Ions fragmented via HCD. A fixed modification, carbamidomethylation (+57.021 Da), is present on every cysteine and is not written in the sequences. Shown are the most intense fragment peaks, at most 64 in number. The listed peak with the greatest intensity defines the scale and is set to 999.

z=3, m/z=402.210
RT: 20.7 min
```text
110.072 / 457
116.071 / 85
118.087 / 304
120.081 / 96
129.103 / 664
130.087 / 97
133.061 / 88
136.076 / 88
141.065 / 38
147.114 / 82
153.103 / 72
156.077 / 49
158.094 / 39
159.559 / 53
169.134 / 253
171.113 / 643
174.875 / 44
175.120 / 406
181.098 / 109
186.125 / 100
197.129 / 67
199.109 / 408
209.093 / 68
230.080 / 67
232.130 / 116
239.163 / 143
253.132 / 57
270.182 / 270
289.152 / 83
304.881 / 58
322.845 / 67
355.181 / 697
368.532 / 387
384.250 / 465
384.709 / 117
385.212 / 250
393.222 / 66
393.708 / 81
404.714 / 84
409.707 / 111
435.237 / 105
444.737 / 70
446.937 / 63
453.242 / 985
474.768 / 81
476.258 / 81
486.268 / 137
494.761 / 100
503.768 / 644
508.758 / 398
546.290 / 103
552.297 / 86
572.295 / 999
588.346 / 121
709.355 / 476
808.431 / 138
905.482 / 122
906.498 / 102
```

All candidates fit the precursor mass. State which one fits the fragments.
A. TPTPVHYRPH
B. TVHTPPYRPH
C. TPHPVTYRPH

The answer is A, TPTPVHYRPH.

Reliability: highly likely, 90%
Assigned peaks: 572.295 [y4]; 453.242 [y7++]; 355.181 [y5++]; 503.768 [y8++]; 171.113 [a2]; 709.355 [y5]; 110.072 [H immonium]; 199.109 [b2]; 368.532 [y9+++]; 169.134 [internal-PV-CO]; 808.431 [y6]; 905.482 [y7]; 181.098 [b2-H2O]; 435.237 [internal-TPVH]; 494.761 [y8-H2O++]; 136.076 [Y immonium]; 552.297 [y9++]; 404.714 [y6++]; 197.129 [internal-PV]; 253.132 [y2]; 156.077 [y1]